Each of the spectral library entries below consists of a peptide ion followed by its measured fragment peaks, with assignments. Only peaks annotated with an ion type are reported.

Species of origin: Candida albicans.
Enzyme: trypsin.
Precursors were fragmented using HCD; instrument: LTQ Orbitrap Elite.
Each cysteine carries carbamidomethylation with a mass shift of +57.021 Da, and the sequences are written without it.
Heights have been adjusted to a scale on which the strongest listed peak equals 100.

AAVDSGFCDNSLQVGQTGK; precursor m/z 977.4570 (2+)
• 101.072 = 9 imm(Q)
• 115.088 = 15 a2
• 120.082 = 20 imm(F)
• 129.103 = 22 y1-H2O
• 130.087 = 9 y1-NH3
• 133.044 = 8 imm(C(cam))
• 143.082 = 34 b2
• 147.114 = 19 y1
• 186.088 = 7 internal-GQ
• 204.135 = 27 y2
• 215.104 = 9 internal-VD
• 242.080 = 7 internal-DSG-H2O
• 242.152 = 17 b3
• 260.088 = 7 internal-DSG
• 286.143 = 7 internal-AVD
• 305.184 = 50 y3
• 357.179 = 15 b4
• 433.243 = 9 y4
• 473.237 = 7 y5-NH3
• 490.265 = 100 y5
• 501.233 = 8 b6
• 589.334 = 55 y6
• 700.371 = 17 y7-NH3
• 717.395 = 27 y7
• 830.478 = 14 y8
• 917.513 = 15 y9
• 1031.555 = 14 y10
• 1146.576 = 16 y11
• 1306.615 = 30 y12
• 1453.689 = 10 y13
• 1510.703 = 17 y14
• 1597.742 = 7 y15
• 1598.741 = 9 y15+i
• 1712.780 = 10 y16
P(correct): 0.99

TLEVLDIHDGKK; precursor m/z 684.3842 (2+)
• 102.056 = 12 imm(E)
• 110.072 = 27 imm(H)
• 129.103 = 61 y1-H2O
• 130.087 = 20 y1-NH3
• 147.114 = 35 y1
• 187.145 = 100 a2
• 215.141 = 48 b2
• 344.184 = 24 b3
• 438.213 = 5 internal-HDGK
• 447.258 = 6 y4
• 584.321 = 12 y5
• 697.401 = 13 y6
• 812.425 = 15 y7
• 925.508 = 18 y8
• 1024.591 = 15 y9
• 1153.632 = 16 y10
P(correct): 0.99

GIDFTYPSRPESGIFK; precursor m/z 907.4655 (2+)
• 120.082 = 100 imm(F)
• 129.103 = 54 y1-H2O
• 130.087 = 35 y1-NH3
• 136.076 = 34 imm(Y)
• 143.119 = 55 a2
• 147.114 = 60 y1
• 171.114 = 36 b2
• 235.109 = 18 internal-DF-CO
• 249.125 = 9 internal-FT
• 263.104 = 10 internal-DF
• 276.173 = 9 y2-H2O
• 286.141 = 64 b3
• 294.183 = 68 y2
• 346.142 = 15 internal-DFT-H2O
• 364.152 = 13 internal-DFT
• 405.216 = 15 internal-SGIF
• 506.262 = 8 a5
• 516.249 = 10 b5-H2O
• 534.260 = 11 b5
• 559.308 = 8 y10²⁺
• 640.839 = 12 y11²⁺
• 679.309 = 8 b6-H2O
• 764.896 = 20 y13²⁺
• 777.419 = 8 y7
• 822.413 = 10 y14²⁺
• 1100.587 = 11 y10-NH3
• 1117.608 = 89 y10
• 1280.661 = 32 y11
• 1381.719 = 22 y12
• 1382.723 = 22 y12+i
• 1407.654 = 10 b13
• 1492.746 = 18 a14
• 1520.745 = 15 b14
P(correct): 0.99